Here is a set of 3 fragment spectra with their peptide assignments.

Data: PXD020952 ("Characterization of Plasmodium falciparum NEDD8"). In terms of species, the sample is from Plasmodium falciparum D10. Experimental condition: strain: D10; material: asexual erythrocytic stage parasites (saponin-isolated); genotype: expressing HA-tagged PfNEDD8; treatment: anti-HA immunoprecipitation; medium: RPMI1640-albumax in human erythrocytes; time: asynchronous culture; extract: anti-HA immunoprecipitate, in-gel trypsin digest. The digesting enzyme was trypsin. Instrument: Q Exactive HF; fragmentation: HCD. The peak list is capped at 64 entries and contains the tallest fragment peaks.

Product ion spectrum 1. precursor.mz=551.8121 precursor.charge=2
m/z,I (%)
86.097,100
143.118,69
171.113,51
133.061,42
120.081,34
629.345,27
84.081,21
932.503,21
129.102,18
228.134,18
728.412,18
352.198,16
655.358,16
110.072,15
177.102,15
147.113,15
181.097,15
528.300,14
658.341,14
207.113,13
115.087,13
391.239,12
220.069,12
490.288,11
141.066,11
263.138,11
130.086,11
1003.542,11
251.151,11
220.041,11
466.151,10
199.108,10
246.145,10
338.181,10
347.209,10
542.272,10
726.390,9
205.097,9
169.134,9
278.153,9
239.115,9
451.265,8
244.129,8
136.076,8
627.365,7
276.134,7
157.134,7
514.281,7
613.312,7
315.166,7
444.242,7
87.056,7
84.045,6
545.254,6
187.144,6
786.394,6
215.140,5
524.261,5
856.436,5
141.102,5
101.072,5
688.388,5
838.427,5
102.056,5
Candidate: VAGFVTHLMK
Est. probability: 0.90
PTMs: none | Monoisotopic mass: 1101.6005 Da | Precursor mass error: +8.3 ppm | Bond coverage: 9 of 9 | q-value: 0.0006 | Observed mass: 1101.610 Da
Peak labels:
m/z 84.08: Imm-K-NH3
m/z 86.10: Imm-L/I
m/z 110.07: Imm-H
m/z 120.08: Imm-F
m/z 129.10: y(1)-H2O
m/z 130.09: y(1)-NH3
m/z 143.12: a(2)
m/z 147.11: y(1)
m/z 171.11: b(2)
m/z 177.10: internal GF-CO
m/z 205.10: internal GF
m/z 228.13: b(3)
m/z 239.12: internal TH
m/z 251.15: internal HL
m/z 276.13: internal AGF
m/z 278.15: y(2)
m/z 338.18: internal VTH
m/z 352.20: internal THL
m/z 391.24: y(3)
m/z 451.27: internal VTHL
m/z 528.30: y(4)
m/z 629.35: y(5)
m/z 728.41: y(6)
m/z 932.50: y(8)
m/z 1003.54: y(9)

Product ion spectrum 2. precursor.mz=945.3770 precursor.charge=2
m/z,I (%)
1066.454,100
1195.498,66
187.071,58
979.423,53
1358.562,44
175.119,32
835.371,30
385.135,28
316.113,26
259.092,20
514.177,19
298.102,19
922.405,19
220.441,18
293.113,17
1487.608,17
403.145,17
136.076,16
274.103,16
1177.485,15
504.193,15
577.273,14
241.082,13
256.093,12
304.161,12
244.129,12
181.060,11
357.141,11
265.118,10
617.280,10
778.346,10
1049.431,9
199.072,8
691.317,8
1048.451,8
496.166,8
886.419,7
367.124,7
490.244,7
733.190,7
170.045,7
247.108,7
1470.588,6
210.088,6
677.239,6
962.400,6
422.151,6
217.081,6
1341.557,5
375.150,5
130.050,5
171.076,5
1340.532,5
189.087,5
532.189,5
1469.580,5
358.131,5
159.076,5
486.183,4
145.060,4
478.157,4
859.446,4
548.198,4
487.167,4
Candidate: ESGEEYESGSGSNSWER
Est. probability: 0.99
PTMs: none | Monoisotopic mass: 1888.7347 Da | Precursor mass error: +2.5 ppm | Bond coverage: 15 of 16 | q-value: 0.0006 | Observed mass: 1888.739 Da
Peak labels:
m/z 136.08: Imm-Y
m/z 145.06: internal SG
m/z 159.08: internal GE-CO
m/z 175.12: y(1)
m/z 187.07: internal GE
m/z 189.09: a(2)
m/z 199.07: b(2)-H2O
m/z 217.08: b(2)
m/z 241.08: internal EE-H2O
m/z 256.09: b(3)-H2O
m/z 259.09: internal EE
m/z 265.12: internal EY-CO
m/z 274.10: b(3)
m/z 293.11: internal EY
m/z 298.10: internal GEE-H2O
m/z 304.16: y(2)
m/z 316.11: internal GEE
m/z 375.15: a(4)
m/z 385.14: b(4)-H2O
m/z 403.15: b(4)
m/z 490.24: y(3)
m/z 504.19: a(5)
m/z 514.18: b(5)-H2O
m/z 532.19: b(5)
m/z 577.27: y(4)
m/z 677.24: b(6)-H2O
m/z 691.32: y(5)
m/z 778.35: y(6)
m/z 835.37: y(7)
m/z 922.41: y(8)
m/z 962.40: y(9)-NH3
m/z 979.42: y(9)
m/z 1048.45: y(10)-H2O
m/z 1049.43: y(10)-NH3
m/z 1066.45: y(10)
m/z 1177.49: y(11)-H2O
m/z 1195.50: y(11)
m/z 1358.56: y(12)
m/z 1469.58: y(13)-H2O
m/z 1470.59: y(13)-NH3
m/z 1487.61: y(13)

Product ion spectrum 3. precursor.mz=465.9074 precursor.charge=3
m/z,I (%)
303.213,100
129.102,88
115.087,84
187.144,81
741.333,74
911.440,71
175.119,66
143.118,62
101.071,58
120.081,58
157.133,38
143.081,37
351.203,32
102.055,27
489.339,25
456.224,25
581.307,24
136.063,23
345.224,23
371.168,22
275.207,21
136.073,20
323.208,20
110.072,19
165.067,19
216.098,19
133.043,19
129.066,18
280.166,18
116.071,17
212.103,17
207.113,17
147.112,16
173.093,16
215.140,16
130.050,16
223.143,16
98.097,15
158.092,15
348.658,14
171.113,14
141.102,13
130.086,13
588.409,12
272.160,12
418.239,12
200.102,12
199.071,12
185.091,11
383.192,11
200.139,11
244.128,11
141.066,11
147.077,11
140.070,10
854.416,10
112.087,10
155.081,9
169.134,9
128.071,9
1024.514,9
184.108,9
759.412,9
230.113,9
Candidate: AAQTIGIC[Carbamidomethyl]YDKR
Est. probability: 0.99
PTMs: carbamidomethylation on C8 | Monoisotopic mass: 1394.6976 Da | Precursor mass error: +2.0 ppm | Bond coverage: 9 of 11 | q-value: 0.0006 | Observed mass: 1394.700 Da
Peak labels:
m/z 101.07: Imm-Q
m/z 112.09: Imm-R-NH3
m/z 115.09: a(2)
m/z 133.04: Imm-C(cam)
m/z 136.07: Imm-Y
m/z 143.08: b(2)
m/z 158.09: y(1)-NH3
m/z 175.12: y(1)
m/z 272.16: internal TIG
m/z 303.21: y(2)
m/z 371.17: y(5)²⁺
m/z 418.24: y(3)
m/z 456.22: y(7)²⁺
m/z 581.31: y(4)
m/z 741.33: y(5)
m/z 854.42: y(6)
m/z 911.44: y(7)
m/z 1024.51: y(8)